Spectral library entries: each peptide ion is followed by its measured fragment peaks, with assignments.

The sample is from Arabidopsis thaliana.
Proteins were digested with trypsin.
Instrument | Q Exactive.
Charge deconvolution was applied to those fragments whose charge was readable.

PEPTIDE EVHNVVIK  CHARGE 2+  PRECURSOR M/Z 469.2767
BEGIN PEAKS
120.0801,0.140
129.1015,0.561 [y1-H2O]
130.0855,0.259 [y1-NH3]
136.0747,0.792
147.1118,0.489 [y1]
155.0803,0.024
157.0966,0.046
158.0579,0.023
159.0758,0.027
171.0752,0.027
173.1272,0.028
175.1177,0.286
183.1115,0.148
185.0907,0.048
185.1637,0.120
195.0750,0.037
200.1378,0.049
201.1220,0.398 [a2]
207.1112,0.038
230.0757,0.038
247.1015,0.023
249.1579,0.688
252.1070,0.051
260.1951,0.188 [y2]
270.1799,0.026
277.1522,0.157
290.1455,0.059 [b5++]
313.1840,0.076 [internal-NVV]
329.1685,0.026
345.2068,0.056
348.1640,0.060 [b3-H2O]
359.2630,0.047 [y3]
361.1810,0.342
366.1736,0.046 [b3]
369.2218,0.161
413.2653,0.026
419.2173,0.041
436.7387,0.172
450.2436,0.187 [internal-VHNV]
462.2067,0.255 [b4-H2O]
463.5186,0.072
476.2067,0.052
480.2154,0.053 [b4]
533.2783,0.040
533.7585,0.046
561.2737,0.241 [b5-H2O]
563.3276,0.039
569.3181,0.037
572.3707,0.221 [y5]
573.2576,0.677
579.2842,0.231 [b5]
579.3567,0.383
632.3455,0.029
660.2889,1.000
660.3417,0.131 [b6-H2O]
675.4308,0.026
676.9744,0.030
678.3544,0.143 [b6]
703.3414,0.029
709.4308,0.991 [y6]
710.3037,0.055
717.3708,0.032
773.3710,0.113
919.5289,0.603
END PEAKS
Match confidence: almost certain